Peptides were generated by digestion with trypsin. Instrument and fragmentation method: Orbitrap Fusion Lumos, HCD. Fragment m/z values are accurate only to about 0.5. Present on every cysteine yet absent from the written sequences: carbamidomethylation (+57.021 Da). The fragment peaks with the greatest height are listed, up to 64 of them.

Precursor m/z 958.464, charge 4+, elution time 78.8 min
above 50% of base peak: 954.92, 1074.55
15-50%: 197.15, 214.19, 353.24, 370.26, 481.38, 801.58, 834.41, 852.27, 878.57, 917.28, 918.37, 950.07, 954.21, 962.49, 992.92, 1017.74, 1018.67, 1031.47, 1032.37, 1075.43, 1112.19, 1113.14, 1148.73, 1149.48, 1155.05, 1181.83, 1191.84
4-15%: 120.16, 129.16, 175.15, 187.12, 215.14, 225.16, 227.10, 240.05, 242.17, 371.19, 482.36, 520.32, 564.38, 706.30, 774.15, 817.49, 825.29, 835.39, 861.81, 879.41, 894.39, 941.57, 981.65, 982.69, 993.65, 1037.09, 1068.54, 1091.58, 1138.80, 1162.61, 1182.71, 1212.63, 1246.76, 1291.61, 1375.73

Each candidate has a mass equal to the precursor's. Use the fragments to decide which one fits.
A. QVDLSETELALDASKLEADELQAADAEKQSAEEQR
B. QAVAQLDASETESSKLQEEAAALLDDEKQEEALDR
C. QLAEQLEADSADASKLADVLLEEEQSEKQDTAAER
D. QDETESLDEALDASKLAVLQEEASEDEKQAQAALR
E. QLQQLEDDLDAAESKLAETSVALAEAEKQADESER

E fits best.

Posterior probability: 99%
Fragment assignments: 175.15 = y1; 520.32 = y4; 706.30 = y6; 834.41 = y7; 962.49 = y8; 1091.58 = y9; 1162.61 = y10; 1291.61 = y11; 774.15 = y14^2; 1017.74 = y19^2; 1181.83 = y22^2; 878.57 = y25^3; 954.92 = y27^3; 992.92 = y28^3; 1031.47 = y29^3; 1112.19 = y31^3; 242.17 = b2; 370.26 = b3; 225.16 = b2-NH3; 353.24 = b3-NH3; 214.19 = a2; 954.21 = p-H2O^4; 835.39 = y7+i